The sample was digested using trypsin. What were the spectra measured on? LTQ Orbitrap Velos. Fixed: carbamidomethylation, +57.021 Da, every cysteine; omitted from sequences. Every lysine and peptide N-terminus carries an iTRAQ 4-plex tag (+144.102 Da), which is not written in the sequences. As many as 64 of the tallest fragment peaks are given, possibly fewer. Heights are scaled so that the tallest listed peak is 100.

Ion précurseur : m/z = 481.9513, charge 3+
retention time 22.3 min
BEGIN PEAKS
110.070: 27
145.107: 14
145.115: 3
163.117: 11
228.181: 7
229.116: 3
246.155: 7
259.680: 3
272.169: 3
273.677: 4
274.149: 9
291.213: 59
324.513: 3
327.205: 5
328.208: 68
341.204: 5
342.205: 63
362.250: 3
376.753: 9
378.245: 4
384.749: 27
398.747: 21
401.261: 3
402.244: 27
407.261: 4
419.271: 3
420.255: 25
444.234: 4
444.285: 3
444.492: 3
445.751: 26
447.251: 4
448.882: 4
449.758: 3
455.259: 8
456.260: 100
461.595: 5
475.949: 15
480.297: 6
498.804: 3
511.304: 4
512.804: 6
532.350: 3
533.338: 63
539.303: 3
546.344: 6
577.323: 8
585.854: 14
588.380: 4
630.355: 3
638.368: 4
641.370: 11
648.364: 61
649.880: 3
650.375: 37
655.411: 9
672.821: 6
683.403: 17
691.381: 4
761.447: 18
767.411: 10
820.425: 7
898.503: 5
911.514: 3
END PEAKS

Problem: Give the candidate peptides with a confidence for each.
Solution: EKHLDLEK
ID confidence: probable

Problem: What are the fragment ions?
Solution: 456.260: b5(2+); 342.205: b3(2+); 533.338: y3; 648.364: y4; 291.213: y1; 402.244: y2-18; 110.070: Imm-H; 420.255: y2; 398.747: b4(2+); 761.447: y5; 683.403: b3; 475.949: prec-18(3+); 145.107: tag ion; 585.854: y7(2+); 274.149: b1; 655.411: a3; 577.323: b7(2+); 246.155: a1; 546.344: b2; 512.804: b6(2+); 898.503: y6; 638.368: internal-KHLD; 447.251: b5-18(2+); 273.677: b2(2+); 630.355: y4-18; 229.116: internal-LD; 449.758: y6(2+); 911.514: b5

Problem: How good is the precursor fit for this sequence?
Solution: The calculated m/z comes out at 481.9559, for an error of -9.5 ppm.